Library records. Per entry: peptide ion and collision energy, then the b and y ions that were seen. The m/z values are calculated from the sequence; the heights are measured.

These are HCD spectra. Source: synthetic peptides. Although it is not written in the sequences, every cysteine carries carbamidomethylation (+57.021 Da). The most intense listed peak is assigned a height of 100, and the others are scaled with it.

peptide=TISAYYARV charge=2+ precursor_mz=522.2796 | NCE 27
215.14 21 b(2)
302.17 3 b(3)
336.18 1 y(5)++
345.22 2 y(3)
508.29 9 y(4)
671.35 14 y(5)
742.39 10 y(6)
829.42 100 y(7)

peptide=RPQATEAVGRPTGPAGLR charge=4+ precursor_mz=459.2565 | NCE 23
175.12 1 y(1)
254.16 7 b(2)
257.16 7 y(5)++
277.66 4 b(5)++
342.18 3 b(6)++
345.22 4 y(3)
360.88 7 y(11)+++
377.70 5 b(7)++
382.22 4 b(3)
384.56 4 y(12)+++
416.26 4 y(4)
453.26 9 b(4)
461.26 1 y(14)+++
462.77 2 y(9)++
491.28 100 y(10)++
513.31 2 y(5)
540.82 65 y(11)++
554.30 7 b(5)
570.34 1 y(6)
576.34 75 y(12)++
632.84 2 b(12)++
640.86 30 y(13)++
661.35 4 b(13)++
683.35 13 b(6)
691.38 3 y(14)++
754.38 10 b(7)
768.44 2 y(8)

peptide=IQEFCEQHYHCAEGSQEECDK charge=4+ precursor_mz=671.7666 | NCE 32
147.11 24 y(1)
242.15 94 b(2)
262.14 16 y(2)
404.66 15 y(6)++
422.17 51 y(3)
551.21 59 y(4)
680.26 100 y(5)
725.27 22 y(12)++
771.96 24 y(18)+++
808.31 38 y(6)
814.97 35 y(19)+++
846.65 35 b(20)+++
866.85 18 b(13)++
875.33 22 y(14)++
895.35 35 y(7)
939.36 19 y(15)++
952.37 78 y(8)
1003.88 16 y(16)++
1081.41 46 y(9)
1083.90 43 y(17)++
1152.45 28 y(10)
1312.48 22 y(11)